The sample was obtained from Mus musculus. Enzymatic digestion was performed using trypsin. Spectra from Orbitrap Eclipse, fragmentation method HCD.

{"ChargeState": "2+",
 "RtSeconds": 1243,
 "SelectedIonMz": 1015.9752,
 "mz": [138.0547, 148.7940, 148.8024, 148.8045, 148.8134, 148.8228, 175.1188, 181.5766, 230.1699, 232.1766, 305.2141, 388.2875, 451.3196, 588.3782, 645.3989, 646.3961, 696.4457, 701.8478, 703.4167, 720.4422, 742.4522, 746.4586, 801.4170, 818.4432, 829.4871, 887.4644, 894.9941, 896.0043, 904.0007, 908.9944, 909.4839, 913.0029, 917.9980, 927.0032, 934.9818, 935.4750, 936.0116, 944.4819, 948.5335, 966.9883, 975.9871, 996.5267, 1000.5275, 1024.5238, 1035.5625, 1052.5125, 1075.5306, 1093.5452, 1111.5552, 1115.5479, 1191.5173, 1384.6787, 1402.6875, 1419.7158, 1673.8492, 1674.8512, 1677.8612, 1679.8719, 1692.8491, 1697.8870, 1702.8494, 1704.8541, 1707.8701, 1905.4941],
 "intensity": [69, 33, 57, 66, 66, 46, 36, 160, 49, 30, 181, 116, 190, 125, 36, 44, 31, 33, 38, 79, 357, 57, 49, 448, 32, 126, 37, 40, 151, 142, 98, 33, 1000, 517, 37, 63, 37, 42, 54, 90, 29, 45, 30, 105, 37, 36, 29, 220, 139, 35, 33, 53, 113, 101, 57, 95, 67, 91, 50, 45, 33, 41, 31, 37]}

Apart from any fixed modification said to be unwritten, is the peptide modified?
Yes, the peptide bears a TMTpro tag on the N-terminus, phosphorylation on S6, phosphorylation on S8 and a TMTpro tag on K12.

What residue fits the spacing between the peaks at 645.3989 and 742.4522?
The separation is 97.0533, consistent with proline (P) at residue mass 97.0528.

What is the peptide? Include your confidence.
[TMTpro]-GQRGDS[Phospho]HS[Phospho]PGHK[TMTpro] - near certain

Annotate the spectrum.
whole tag: 305.2141
y1: 451.3196
y2: 588.3782
y3: 645.3989
b3: 646.3961
b4: 703.4167
y4: 742.4522
b5-NH3: 801.4170
b5: 818.4432
b6-H3PO4: 887.4644
y6-H3PO4: 948.5335
precursor-H3PO4^2+: 966.9883
b7-H3PO4: 1024.5238
b8-H3PO4: 1191.5173

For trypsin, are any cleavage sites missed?
Missed cleavage count: 1; located after R3.

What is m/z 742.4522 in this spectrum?
The ion y4 gives the peak at m/z 742.4522; it corresponds to the last 4 residues (PGHK), charge 1+.